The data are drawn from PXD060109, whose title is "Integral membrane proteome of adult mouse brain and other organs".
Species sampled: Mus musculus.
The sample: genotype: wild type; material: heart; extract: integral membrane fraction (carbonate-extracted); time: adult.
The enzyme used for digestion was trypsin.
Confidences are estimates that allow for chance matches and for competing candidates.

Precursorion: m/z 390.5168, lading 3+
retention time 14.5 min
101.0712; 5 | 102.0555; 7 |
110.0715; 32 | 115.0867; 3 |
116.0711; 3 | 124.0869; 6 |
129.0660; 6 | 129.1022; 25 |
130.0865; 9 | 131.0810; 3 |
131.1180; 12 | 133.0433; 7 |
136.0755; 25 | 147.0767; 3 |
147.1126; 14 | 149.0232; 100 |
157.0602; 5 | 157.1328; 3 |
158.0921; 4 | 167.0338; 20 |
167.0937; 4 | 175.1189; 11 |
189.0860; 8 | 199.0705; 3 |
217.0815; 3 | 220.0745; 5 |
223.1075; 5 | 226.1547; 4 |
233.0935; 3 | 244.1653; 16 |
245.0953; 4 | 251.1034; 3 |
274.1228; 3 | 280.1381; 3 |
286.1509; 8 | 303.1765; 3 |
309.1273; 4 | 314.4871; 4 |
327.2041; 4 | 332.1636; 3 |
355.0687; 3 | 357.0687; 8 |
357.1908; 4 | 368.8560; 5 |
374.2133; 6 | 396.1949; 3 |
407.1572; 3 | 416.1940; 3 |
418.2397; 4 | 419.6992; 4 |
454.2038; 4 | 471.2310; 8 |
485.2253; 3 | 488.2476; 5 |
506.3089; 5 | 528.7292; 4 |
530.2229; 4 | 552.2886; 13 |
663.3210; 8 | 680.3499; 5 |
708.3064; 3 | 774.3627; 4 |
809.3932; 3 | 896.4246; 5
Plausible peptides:
1) LC[+57.0215]SEQGNHPK (very strong)
Modifications: carbamidomethylation on C2; Elemental formula: C47H76N16O17S; Monoisotopic mass: 1168.5295 Da; Explained intensity: 33%; Backbone bonds with an ion: 7 of 9; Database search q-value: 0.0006; Neutral mass: 1168.529 Da
Fragment matches:
101.0712 imm. Q
102.0555 imm. E
110.0715 imm. H
129.1022 y1-H2O
130.0865 y1-NH3
133.0433 imm. C(cam)
147.1126 y1
226.1547 y2-H2O
244.1653 y2
274.1228 b2
332.1636 y6-NH3++
396.1949 y7-H2O++
528.7292 y9++
552.2886 y5
663.3210 y6-NH3
680.3499 y6
809.3932 y7
896.4246 y8